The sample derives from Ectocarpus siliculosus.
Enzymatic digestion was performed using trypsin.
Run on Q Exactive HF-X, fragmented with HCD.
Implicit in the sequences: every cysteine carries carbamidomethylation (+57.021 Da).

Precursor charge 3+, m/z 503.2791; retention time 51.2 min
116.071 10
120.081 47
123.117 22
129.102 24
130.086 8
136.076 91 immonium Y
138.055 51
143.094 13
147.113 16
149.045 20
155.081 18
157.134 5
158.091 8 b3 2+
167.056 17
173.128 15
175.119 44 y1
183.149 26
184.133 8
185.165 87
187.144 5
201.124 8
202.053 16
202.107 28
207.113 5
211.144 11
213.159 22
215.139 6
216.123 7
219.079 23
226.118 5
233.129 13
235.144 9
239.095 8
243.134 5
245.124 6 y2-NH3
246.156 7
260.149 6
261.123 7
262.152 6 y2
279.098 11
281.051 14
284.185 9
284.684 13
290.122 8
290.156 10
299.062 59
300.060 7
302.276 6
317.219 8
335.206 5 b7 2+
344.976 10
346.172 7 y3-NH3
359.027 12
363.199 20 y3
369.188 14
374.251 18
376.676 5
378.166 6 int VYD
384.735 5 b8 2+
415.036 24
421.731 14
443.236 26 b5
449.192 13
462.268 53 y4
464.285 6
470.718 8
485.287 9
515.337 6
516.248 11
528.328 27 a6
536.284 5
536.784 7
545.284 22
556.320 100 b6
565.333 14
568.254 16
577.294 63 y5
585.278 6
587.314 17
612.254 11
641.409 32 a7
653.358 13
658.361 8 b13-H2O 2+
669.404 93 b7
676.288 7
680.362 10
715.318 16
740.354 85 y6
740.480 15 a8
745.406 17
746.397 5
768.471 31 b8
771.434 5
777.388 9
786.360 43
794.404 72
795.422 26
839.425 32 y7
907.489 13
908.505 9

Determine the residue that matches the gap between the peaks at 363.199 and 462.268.
The two peaks differ by 99.069; this matches valine (V), residue mass 99.068.

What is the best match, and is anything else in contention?
RASGALLVYDVTSR - secure
Further peaks fit a co-eluting peptide: VINDTFGLK/2 at m/z 503.78, with y1 147.113, b2 213.159, y3 317.219, y4 464.285, y5 565.333, y6 680.362, y7 794.404, y8 907.489